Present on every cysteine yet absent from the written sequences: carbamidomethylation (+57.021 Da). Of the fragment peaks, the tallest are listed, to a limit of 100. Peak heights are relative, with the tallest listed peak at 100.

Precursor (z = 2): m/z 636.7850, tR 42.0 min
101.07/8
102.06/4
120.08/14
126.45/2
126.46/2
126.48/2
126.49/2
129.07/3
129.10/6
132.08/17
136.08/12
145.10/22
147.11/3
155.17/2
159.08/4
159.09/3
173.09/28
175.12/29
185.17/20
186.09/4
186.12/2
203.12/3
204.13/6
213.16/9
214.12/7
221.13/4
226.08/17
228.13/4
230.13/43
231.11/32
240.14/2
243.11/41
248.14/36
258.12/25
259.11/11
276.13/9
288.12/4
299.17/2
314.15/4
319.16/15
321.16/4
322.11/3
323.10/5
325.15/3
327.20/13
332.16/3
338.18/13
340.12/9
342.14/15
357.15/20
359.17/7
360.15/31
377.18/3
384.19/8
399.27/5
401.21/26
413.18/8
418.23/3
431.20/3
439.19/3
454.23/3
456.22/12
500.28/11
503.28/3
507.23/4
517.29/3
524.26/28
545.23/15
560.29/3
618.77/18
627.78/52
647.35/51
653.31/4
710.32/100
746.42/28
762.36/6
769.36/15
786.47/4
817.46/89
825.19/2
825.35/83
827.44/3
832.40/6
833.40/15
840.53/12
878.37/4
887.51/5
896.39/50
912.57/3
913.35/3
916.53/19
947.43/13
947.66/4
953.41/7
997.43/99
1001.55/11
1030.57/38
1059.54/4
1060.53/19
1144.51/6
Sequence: QFTADGEWYR
Estimated probability: 99%
Other candidates: none close
PTMs: none
Calculated monoisotopic mass: 1271.5571 Da
Precursor error: -1.3 ppm
Share of listed intensity explained: 47%
Cleavages seen: 9 of 9
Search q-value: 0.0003
Species: Sordaria macrospora
Measured neutral mass: 1271.555 Da
Residues whose order the peaks leave open: none
Annotated peaks: 710.32 y5, 997.43 y8, 825.35 y6, 627.78 precursor-H2O²⁺, 896.39 y7, 248.14 a2, 360.15 b3-NH3, 175.12 y1, 173.09 internal TA, 524.26 y3, 258.12 b2-H2O, 145.10 internal TA-CO, 545.23 b5-H2O, 120.08 F immonium, 338.18 y2, 136.08 Y immonium, 259.11 b2-NH3, 276.13 b2, 413.18 y6²⁺, 101.07 a1, 359.17 b3-H2O, 1144.51 y9, 507.23 y3-NH3, 288.12 internal TAD, 653.31 y4, 102.06 E immonium, 321.16 y2-NH3, 159.09 W immonium, 377.18 b3

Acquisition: Organism of origin: Sordaria macrospora. Protein digestion was performed with trypsin.